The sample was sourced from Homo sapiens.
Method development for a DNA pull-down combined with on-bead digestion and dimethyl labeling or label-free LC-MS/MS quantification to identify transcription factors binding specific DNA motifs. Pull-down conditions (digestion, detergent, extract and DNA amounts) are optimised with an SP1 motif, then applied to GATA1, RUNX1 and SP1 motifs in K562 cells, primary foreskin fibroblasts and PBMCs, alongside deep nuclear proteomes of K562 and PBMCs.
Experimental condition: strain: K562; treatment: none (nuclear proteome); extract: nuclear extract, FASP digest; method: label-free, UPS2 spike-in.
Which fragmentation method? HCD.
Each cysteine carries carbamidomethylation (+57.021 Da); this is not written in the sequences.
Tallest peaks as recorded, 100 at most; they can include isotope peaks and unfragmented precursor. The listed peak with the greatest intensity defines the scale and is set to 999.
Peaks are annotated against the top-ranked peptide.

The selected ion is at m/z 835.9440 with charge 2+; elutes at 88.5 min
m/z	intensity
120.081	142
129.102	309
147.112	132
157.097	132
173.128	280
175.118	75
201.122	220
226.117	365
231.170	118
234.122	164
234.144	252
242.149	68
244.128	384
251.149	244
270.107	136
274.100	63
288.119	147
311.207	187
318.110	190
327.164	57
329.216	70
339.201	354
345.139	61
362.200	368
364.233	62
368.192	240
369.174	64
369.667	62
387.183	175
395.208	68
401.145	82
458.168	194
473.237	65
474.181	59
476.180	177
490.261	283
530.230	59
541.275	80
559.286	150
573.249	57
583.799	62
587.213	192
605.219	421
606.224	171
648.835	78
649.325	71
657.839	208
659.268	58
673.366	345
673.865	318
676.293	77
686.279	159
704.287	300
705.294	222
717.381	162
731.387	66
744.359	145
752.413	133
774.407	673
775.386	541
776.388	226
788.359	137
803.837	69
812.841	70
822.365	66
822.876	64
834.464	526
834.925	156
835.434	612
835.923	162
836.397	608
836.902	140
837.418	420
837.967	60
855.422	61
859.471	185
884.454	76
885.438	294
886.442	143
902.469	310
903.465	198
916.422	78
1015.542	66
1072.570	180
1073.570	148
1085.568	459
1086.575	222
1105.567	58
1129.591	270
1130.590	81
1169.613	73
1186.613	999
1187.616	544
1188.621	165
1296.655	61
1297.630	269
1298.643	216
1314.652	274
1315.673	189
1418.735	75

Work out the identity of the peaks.
m/z 147.112: y1
m/z 234.144: y2
m/z 362.200: y4
m/z 490.261: y5
m/z 717.381: y8
m/z 774.407: y9
m/z 902.469: y10
m/z 1015.542: y11
m/z 1072.570: y12
m/z 1129.591: y13
m/z 1186.613: y14
m/z 657.839: y15++
m/z 157.097: b2
m/z 244.128: b3
m/z 473.237: y5-NH3
m/z 884.454: y10-H2O
m/z 885.438: y10-NH3
m/z 1296.655: y15-H2O
m/z 648.835: y15-H2O++
m/z 649.325: y15-NH3++
m/z 226.117: b3-H2O
m/z 339.201: b4-H2O
m/z 129.102: a2
m/z 173.128: SI-CO internal
m/z 201.122: SI internal
m/z 242.149: IQ internal
m/z 886.442: y10-NH3 isotope
m/z 903.465: y10 isotope
m/z 1073.570: y12 isotope
m/z 1130.590: y13 isotope
m/z 1187.616: y14 isotope
m/z 1188.621: y14 2nd isotope

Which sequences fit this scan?
GVSIQGGGIQGGGIQGASK
Estimated confidence: 99%

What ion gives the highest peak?
That's y14 at m/z 1186.613, in other words the last 14 residues (GGGIQGGGIQGASK), charge 1+.